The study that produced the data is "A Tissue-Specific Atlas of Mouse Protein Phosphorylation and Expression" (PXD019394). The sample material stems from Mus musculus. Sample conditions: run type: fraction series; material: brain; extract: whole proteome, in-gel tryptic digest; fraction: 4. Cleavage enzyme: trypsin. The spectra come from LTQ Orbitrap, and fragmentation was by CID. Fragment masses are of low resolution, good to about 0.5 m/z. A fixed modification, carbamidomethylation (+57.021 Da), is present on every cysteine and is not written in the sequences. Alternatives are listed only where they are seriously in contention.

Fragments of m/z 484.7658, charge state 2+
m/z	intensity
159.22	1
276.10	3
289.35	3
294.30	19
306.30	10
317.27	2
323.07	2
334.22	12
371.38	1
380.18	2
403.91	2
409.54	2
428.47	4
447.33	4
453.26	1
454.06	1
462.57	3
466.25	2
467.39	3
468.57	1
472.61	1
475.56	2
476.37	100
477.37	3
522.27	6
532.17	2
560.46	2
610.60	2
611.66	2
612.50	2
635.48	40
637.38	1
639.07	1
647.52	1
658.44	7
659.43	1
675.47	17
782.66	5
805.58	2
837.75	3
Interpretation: WFLLDFK (confident)
Mods: none
Formula: C51H69N9O10
Precursor error: +0.3 ppm
Intensity explained: 44%
Cleavages seen: 5 of 6
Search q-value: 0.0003
Residues whose order the peaks leave open: F6-K7
Assigned peaks: [(294.30, "y2"), (306.30, "a2"), (334.22, "b2"), (447.33, "b3"), (522.27, "y4"), (560.46, "b4"), (635.48, "y5"), (658.44, "b5-NH3"), (659.43, "b5-NH3 isotope"), (675.47, "b5"), (782.66, "y6")]